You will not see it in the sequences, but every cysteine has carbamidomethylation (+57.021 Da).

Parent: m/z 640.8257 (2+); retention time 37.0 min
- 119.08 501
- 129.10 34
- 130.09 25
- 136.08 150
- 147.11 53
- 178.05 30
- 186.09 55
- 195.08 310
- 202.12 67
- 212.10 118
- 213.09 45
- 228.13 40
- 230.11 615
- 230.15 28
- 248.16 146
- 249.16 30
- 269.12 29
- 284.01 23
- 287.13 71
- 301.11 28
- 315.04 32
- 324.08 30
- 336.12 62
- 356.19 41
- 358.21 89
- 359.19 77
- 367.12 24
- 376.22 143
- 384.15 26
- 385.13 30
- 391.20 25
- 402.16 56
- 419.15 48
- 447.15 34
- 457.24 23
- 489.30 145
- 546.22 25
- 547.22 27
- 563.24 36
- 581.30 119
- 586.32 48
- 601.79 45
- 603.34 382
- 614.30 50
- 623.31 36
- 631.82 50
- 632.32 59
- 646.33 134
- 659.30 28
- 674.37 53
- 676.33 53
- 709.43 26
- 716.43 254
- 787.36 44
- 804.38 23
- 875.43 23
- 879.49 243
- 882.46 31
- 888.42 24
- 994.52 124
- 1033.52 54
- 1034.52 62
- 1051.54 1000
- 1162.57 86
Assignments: {"147.11": "y1 +K", "248.16": "y2 +T", "376.22": "y3 +Q", "489.30": "y4 +L", "603.34": "y5 +N", "716.43": "y6 +I", "879.49": "y7 +Y", "994.52": "y8 +D", "1051.54": "y9 +G", "230.11": "b2 +TQ", "287.13": "b3 +G", "402.16": "b4 +D", "129.10": "y1-H2O", "130.09": "y1-NH3", "230.15": "y2-H2O", "358.21": "y3-H2O", "359.19": "y3-NH3", "586.32": "y5-NH3", "1033.52": "y9-H2O", "1034.52": "y9-NH3", "1162.57": "y10-NH3", "581.30": "y10-H2O 2+", "212.10": "b2-H2O", "213.09": "b2-NH3", "269.12": "b3-H2O", "384.15": "b4-H2O", "385.13": "b4-NH3", "547.22": "b5-H2O", "202.12": "a2", "631.82": "precursor-H2O 2+", "632.32": "precursor-NH3 2+", "186.09": "internal QG", "228.13": "internal IN", "301.11": "internal QGD", "336.12": "internal GDY", "356.19": "internal NLQ", "391.20": "internal YIN", "457.24": "internal NLQT", "136.08": "Y immonium"}
Proposed peptides: {"TQGDYINLQTK": "secure"}
PTMs: none; Error: -3.1 ppm; Matched intensity: 74%; From protein: Ras-related protein Rab-7L1 (RAB29, O14966); Taxon: Homo sapiens; Measured neutral mass: 1279.637 Da; Residues the ladder does not order: T1-Q2

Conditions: organism=Homo sapiens. Acquired with HCD fragmentation.